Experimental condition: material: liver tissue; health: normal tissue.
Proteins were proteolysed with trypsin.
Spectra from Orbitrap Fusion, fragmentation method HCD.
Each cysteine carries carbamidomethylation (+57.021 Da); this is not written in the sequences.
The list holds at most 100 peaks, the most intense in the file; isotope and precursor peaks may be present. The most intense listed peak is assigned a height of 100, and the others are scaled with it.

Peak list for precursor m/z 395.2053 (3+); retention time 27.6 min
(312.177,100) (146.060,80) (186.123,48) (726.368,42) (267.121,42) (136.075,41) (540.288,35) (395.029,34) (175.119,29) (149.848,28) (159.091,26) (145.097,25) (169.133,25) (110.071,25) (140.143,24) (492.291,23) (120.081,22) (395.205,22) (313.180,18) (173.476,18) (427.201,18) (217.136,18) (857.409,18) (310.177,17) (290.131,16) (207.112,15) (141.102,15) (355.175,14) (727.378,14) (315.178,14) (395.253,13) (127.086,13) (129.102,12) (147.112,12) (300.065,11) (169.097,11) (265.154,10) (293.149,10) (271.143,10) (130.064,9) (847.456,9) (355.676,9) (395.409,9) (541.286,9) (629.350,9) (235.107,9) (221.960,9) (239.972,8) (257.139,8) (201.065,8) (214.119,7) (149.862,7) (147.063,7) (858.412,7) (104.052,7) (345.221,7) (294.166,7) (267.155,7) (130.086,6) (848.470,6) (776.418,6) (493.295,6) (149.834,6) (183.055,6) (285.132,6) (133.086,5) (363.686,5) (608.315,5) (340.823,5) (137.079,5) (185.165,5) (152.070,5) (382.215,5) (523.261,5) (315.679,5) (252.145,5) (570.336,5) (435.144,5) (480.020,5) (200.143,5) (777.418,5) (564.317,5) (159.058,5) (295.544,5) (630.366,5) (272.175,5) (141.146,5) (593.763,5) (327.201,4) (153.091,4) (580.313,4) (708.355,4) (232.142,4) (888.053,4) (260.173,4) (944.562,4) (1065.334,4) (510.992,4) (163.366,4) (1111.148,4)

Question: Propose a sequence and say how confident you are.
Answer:
1. NVIMWLDHR (prob. 99%)

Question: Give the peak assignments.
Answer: 175.119 y(1); 312.177 y(2); 427.201 y(3); 540.288 y(4); 726.368 y(5); 363.686 y(5)++; 857.409 y(6); 214.119 b(2); 327.201 b(3); 294.166 y(2)-H2O; 523.261 y(4)-NH3; 708.355 y(5)-H2O; 355.175 y(5)-NH3++; 310.177 b(3)-NH3; 186.123 a(2); 395.205 precursor+++; 104.052 immonium M; 110.071 immonium H; 159.091 immonium W; 313.180 y(2) iso1; 355.676 y(5)-NH3++ iso1; 541.286 y(4) iso1; 858.412 y(6) iso1

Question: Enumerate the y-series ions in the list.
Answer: y1, y2, y3, y4, y5 and y6.